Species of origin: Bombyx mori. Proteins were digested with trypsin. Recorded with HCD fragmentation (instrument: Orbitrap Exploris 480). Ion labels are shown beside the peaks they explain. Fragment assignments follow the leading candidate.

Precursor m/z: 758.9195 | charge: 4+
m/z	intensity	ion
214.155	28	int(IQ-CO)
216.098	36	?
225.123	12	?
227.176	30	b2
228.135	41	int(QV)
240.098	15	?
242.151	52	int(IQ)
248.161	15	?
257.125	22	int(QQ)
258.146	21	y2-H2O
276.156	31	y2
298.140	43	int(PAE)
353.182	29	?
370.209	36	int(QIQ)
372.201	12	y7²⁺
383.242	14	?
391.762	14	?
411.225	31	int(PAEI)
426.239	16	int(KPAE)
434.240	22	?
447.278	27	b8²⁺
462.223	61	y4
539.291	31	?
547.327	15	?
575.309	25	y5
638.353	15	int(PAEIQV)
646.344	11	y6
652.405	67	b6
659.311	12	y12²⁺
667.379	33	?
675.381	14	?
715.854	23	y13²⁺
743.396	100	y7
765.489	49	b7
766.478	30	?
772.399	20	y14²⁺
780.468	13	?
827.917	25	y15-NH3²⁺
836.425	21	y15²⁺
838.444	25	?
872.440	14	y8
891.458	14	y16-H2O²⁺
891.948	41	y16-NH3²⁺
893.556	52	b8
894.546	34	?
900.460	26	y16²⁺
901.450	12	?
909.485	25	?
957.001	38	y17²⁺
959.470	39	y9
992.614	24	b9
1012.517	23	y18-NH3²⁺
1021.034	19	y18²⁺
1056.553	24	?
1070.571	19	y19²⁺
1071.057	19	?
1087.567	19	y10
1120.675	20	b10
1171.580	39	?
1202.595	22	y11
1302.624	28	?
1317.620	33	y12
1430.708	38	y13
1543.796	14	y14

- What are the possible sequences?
  LLKPAEIQVQIQQILDDKSEPAIGEEK (0.99)
Likely interfering peptide: NTMDFAYQLWTK (2+, m/z 759.36): b2 216.10, y2 248.16, y3 434.24, y4 547.33, y5 675.38, y6 838.44, y7 909.49, y8 1056.55, y9 1171.58, y10 1302.62